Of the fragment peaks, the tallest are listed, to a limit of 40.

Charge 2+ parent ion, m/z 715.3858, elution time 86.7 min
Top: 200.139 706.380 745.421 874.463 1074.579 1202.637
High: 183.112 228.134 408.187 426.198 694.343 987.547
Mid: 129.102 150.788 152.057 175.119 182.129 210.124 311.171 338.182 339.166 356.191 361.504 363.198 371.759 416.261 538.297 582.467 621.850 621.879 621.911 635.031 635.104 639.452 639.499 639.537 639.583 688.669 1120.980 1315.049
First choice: QVQSLESELAAVR
Chance of being right: 0.99
Molecular formula: C60H104N18O22
Calculated mass: 1428.7573 Da
Intensity explained: 60%
Bond coverage: 7 of 12
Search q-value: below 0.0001
Organism: Chlamydomonas reinhardtii
Residues whose order the peaks leave open: Q1-V2, S7-L9, A10-V12
Peak annotations:
  175.12 y1
  200.14 a2
  210.12 b2-H2O
  228.13 b2
  338.18 b3-H2O
  339.17 b3-NH3
  356.19 b3
  416.26 y4
  426.20 b4-NH3
  538.30 b5-H2O
  706.38 prec-H2O(2+)
  745.42 y7
  874.46 y8
  987.55 y9
  1074.58 y10
  1202.64 y11

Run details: The specimen is from Chlamydomonas reinhardtii. Sample conditions: material: soluble secretome of mating gametes; extract: SDS-PAGE gel slice, tryptic digest. Peptides were generated by digestion with trypsin. Source instrument: Orbitrap Fusion.